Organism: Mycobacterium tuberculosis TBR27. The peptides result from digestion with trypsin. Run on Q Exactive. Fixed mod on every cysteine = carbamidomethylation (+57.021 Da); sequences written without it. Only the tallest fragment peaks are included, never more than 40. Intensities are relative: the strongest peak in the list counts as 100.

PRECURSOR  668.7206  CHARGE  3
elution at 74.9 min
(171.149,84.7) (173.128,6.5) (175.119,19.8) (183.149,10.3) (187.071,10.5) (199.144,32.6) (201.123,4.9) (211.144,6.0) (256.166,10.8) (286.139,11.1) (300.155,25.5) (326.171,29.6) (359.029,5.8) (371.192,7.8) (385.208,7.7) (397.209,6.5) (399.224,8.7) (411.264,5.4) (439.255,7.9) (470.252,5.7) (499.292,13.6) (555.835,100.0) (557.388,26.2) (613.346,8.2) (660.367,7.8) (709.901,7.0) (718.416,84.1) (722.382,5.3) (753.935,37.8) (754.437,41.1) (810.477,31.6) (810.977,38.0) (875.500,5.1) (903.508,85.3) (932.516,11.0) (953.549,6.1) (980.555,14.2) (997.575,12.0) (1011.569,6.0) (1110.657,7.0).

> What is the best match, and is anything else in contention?
* VVGELAPLDLPEVDLLRR 99%

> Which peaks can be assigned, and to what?
171.149 a2; 175.119 y1; 183.149 internal-PL-28; 187.071 internal-GE; 199.144 b2; 211.144 internal-PL; 256.166 b3; 286.139 internal-VGE; 300.155 internal-GEL; 326.171 internal-PLD; 371.192 internal-GELA; 385.208 b4; 397.209 internal-APLD; 399.224 internal-VGEL; 439.255 internal-PLDL; 499.292 y8^2; 555.835 y9^2; 557.388 y4; 613.346 y10^2; 709.901 y12-17^2; 718.416 y12^2; 753.935 y13^2; 754.437 y13^2 isotope; 810.477 y14^2; 810.977 y14^2 isotope; 903.508 y16^2; 980.555 y8-17; 997.575 y8; 1110.657 y9

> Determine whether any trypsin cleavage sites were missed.
1 (after R17).

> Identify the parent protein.
Lipid II isoglutaminyl synthase (glutamine-hydrolyzing) subunit GatD (cobB_3, A0A066S0B4), residues 212 to 229; the same sequence is also encoded elsewhere (other genes: 6).

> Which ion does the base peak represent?
The ion at m/z 555.835 is y9^2, corresponding to the last 9 residues (LPEVDLLRR), charge 2+.